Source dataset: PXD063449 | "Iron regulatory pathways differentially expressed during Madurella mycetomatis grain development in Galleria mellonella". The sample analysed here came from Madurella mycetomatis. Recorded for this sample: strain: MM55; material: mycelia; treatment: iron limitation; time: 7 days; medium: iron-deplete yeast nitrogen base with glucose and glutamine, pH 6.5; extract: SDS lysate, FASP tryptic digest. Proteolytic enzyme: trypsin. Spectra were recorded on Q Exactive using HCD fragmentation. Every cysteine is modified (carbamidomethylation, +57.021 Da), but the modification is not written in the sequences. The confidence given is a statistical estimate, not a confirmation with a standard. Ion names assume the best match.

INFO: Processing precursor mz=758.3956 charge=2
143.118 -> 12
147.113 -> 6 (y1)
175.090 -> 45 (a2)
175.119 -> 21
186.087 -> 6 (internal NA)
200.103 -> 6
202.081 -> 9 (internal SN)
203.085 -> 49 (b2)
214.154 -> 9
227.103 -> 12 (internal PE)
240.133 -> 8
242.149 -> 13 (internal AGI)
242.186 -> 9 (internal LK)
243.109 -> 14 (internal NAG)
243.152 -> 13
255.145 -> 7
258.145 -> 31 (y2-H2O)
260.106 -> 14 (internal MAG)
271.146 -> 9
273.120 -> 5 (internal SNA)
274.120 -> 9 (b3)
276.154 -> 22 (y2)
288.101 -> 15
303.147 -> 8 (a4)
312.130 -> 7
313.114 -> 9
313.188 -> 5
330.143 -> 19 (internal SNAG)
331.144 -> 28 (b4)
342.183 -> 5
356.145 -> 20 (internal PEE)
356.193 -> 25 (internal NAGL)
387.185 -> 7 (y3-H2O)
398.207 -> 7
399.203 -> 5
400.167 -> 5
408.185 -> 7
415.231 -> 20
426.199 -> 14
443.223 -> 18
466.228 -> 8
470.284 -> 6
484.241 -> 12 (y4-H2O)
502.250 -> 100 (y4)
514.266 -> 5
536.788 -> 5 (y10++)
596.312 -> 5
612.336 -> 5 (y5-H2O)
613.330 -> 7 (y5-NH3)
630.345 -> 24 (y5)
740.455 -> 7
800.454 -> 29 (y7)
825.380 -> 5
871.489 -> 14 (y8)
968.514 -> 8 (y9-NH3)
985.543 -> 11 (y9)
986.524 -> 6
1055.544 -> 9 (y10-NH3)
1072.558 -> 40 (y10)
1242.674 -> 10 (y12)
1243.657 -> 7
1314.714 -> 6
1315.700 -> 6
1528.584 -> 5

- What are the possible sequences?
    AMAGISNAGLKPEEK (99%)

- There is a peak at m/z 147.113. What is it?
  That peak, m/z 147.113, is y1: the last residue (K), charge 1+.

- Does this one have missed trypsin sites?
  None present.

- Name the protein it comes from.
  pyridoxal 5'-phosphate synthase (glutamine hydrolyzing) (MMYC01_203934, A0A175WCW2), residues 293 to 307.